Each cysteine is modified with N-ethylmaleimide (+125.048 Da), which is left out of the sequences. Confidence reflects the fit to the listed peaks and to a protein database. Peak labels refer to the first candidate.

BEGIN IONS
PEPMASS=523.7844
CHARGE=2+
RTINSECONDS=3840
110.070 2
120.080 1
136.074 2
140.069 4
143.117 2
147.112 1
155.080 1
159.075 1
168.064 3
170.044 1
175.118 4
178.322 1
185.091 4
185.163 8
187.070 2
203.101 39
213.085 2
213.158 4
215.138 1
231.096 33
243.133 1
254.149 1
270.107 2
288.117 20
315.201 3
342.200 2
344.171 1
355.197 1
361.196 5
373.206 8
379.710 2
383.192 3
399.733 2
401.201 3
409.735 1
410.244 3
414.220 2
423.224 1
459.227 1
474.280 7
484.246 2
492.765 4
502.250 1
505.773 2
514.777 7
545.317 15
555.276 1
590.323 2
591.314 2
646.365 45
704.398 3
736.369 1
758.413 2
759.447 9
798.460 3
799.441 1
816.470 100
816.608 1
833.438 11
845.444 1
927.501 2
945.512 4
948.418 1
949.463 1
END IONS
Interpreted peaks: 159.075 int. EG-CO, 175.118 y1, 187.070 int. EG, 203.101 a2, 213.085 b2-H2O, 215.138 int. LT, 231.096 b2, 270.107 b3-H2O, 288.117 b3, 344.171 y2-NH3, 361.196 y2, 373.206 a4, 383.192 b4-H2O, 399.733 y7-H2O++, 401.201 b4, 474.280 y3, 502.250 b5, 514.777 prec-H2O++, 545.317 y4, 555.276 b6-H2O, 646.365 y5, 759.447 y6, 798.460 y7-H2O, 799.441 y7-NH3, 816.470 y7, 927.501 y8-H2O, 945.512 y8
Peptide: TEGLTALWR
Probability: 0.99
Modifications: none
Calculated monoisotopic mass: 1045.5556 Da
Explained intensity: 79%
Neutral mass: 1045.554 Da
Order not shown by the fragments: none

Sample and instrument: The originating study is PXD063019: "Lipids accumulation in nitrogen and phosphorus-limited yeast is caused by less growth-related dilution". The study covers Yarrowia lipolytica and Rhodotorula toruloides. Sample details: strain: IFO0880; material: cells; method: label-free data-dependent acquisition, Orbitrap Fusion Lumos. The peptides result from digestion with trypsin. Frag. method: HCD.